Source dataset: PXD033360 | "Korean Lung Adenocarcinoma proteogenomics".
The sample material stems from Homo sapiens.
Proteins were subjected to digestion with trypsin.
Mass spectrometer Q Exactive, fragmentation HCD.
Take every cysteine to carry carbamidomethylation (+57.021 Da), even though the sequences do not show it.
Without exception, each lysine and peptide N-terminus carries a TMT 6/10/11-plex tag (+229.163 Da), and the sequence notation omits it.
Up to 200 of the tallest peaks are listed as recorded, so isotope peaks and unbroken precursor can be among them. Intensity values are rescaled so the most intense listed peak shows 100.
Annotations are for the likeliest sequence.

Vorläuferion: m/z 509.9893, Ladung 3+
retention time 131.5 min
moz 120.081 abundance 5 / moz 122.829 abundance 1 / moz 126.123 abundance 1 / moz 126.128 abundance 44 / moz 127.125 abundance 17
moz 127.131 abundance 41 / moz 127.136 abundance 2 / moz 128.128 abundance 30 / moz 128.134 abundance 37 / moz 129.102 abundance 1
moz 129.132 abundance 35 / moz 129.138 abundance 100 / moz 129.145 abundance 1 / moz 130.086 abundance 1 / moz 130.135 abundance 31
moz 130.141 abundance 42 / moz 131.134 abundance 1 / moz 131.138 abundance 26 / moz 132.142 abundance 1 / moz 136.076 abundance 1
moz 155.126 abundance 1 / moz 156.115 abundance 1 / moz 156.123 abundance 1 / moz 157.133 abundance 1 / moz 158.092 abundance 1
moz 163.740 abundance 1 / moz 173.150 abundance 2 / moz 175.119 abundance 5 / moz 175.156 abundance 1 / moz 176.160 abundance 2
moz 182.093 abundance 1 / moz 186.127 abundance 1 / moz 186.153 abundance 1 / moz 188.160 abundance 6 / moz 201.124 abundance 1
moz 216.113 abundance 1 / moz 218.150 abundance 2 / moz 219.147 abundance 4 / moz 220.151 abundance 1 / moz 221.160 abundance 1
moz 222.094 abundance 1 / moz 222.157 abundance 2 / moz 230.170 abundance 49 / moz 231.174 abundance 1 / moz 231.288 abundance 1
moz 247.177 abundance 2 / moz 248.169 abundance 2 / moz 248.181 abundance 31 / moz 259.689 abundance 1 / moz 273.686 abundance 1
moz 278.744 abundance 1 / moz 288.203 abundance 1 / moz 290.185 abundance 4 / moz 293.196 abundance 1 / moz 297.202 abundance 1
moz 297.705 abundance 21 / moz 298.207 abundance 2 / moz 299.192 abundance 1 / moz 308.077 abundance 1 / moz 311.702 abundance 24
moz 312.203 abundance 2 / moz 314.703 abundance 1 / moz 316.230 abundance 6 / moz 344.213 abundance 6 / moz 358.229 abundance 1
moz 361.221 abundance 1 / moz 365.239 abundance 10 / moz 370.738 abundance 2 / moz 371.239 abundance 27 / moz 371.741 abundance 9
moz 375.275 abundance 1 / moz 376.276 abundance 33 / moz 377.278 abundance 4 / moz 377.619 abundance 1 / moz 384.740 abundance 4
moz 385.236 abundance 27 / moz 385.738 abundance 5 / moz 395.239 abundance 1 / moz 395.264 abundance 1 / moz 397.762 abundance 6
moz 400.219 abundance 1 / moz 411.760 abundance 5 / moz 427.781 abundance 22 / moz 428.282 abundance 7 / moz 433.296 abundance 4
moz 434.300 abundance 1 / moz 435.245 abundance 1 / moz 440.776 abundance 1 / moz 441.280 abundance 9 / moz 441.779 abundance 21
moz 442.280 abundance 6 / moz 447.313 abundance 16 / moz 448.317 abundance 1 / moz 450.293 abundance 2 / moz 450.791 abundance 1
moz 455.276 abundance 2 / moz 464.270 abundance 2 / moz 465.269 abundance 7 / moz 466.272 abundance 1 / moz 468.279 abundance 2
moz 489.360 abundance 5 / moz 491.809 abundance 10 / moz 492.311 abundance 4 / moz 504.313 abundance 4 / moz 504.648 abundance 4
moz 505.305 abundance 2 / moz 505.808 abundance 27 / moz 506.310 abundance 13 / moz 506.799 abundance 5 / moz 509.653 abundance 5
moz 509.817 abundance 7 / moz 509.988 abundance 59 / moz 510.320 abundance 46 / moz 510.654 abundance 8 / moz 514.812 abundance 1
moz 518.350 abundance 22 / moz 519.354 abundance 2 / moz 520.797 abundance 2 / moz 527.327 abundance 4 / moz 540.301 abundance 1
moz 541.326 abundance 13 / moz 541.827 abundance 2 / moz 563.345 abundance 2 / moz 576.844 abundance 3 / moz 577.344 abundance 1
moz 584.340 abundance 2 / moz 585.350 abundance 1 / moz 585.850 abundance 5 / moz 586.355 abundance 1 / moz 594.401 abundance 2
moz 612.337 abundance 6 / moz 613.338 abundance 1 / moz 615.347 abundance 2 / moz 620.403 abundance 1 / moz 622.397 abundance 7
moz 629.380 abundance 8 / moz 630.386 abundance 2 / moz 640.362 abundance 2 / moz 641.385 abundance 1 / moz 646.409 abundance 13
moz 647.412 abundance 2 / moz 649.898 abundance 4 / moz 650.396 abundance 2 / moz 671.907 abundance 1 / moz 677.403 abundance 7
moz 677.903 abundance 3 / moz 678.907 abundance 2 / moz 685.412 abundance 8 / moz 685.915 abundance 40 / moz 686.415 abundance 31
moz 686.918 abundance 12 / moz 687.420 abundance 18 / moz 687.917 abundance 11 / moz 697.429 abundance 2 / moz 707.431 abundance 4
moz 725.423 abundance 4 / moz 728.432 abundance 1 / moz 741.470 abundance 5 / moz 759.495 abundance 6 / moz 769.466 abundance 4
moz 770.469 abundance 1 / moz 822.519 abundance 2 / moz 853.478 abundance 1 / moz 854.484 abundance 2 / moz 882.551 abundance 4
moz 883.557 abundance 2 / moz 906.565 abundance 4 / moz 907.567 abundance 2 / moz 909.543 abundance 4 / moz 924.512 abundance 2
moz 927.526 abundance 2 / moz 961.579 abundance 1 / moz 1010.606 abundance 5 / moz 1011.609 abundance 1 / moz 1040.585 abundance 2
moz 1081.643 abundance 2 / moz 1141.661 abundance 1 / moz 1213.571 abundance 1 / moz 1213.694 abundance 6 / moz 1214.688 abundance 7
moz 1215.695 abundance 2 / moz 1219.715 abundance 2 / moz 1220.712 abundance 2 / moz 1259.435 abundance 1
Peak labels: y1 = 376.28, y2 = 447.31, y3 = 518.35, y4 = 646.41, y5 = 759.50, y9++ = 585.85, b1 = 358.23, b2 = 455.28, b5 = 769.47, b5++ = 385.24, b6 = 882.55, b6++ = 441.78, b7 = 1010.61, b7++ = 505.81, b8 = 1081.64, b8++ = 541.33, b9++ = 576.84, y4-NH3 = 629.38, a5 = 741.47, p-NH3+++ = 504.31, p+++ = 509.99, tag ion = 230.17, reporter = 126.12, reporter = 126.13, reporter = 127.13, reporter = 127.13, reporter = 127.14, reporter = 128.13, reporter = 128.13, reporter = 129.13, reporter = 129.14, reporter = 129.15, reporter = 130.14, reporter = 130.14, reporter = 131.13, reporter = 131.14, reporter iso1 = 132.14, tag ion iso1 = 231.17, y1 iso1 = 377.28, b5++ iso1 = 385.74, b6++ iso1 = 442.28, y2 iso1 = 448.32, p-NH3+++ iso1 = 504.65, b7++ iso1 = 506.31, p+++ iso1 = 510.32, p+++ iso2 = 510.65, y3 iso1 = 519.35, b8++ iso1 = 541.83, b9++ iso1 = 577.34, y9++ iso1 = 586.36, y4-NH3 iso1 = 630.39, y4 iso1 = 647.41, b5 iso1 = 770.47, b6 iso1 = 883.56, b7 iso1 = 1011.61
Ranking: {"QPRSALQAAK": 0.90}
PTMs: only the fixed ones | Chemical formula: C61[13C]8H120N18[15N]2O18 | Calculated mass: 1526.9299 Da | Precursor mass error: +10.6 ppm | Bonds covered: 7 of 9 | Order taken from the database: R3-A5